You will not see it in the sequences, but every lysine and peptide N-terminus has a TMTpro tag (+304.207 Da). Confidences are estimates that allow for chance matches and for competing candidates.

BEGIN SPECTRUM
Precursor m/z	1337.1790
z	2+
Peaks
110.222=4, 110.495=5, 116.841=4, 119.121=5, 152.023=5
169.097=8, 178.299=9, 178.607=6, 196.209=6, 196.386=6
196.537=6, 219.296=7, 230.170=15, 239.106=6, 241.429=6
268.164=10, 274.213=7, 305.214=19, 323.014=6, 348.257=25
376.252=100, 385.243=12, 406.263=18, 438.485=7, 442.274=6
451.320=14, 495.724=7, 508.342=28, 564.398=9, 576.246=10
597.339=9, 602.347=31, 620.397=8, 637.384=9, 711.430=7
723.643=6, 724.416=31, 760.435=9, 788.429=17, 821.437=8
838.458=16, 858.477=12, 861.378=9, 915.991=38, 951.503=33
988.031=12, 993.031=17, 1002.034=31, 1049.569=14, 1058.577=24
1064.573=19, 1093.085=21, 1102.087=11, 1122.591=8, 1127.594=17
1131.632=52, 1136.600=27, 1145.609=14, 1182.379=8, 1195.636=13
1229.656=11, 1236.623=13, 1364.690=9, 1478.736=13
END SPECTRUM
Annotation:
- tag ion, 305.214
- a(1), 348.257
- b(1), 376.252
- y(1), 451.320
- y(2), 508.342
- int PEWY, 576.246
- b(3), 602.347
- y(3), 637.384
- y(4), 724.416
- a(4), 760.435
- b(4), 788.429
- y(5)-NH3, 821.437
- y(5), 838.458
- b(5), 951.503
- b(6), 1064.573
- y(8)-CH4SO, 1131.632
- y(8), 1195.636
- b(8), 1236.623
- b(9), 1364.690
- b(10), 1478.736
ID: APEWYIGDQNPM[Oxidation]LNSEGK (high)
PTMs: oxidation on M12
Calculated mass: 2672.3401 Da
Error: +1.2 ppm
Share of listed intensity explained: 49%
Cleavages seen: 13 of 17
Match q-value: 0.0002
Protein's organism: Mus musculus
Observed mass: 2672.343 Da
Residues the ladder does not order: P2-E3, G7-D8, P11-L13

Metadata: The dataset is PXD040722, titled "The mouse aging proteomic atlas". In terms of species, the sample is from Mus musculus. The sample: strain: C57BL/6J; genotype: wild type; mixed in run: ages 6, 15, 24 and 30 months. Digestion was done with trypsin. Recorded on Orbitrap Fusion Lumos.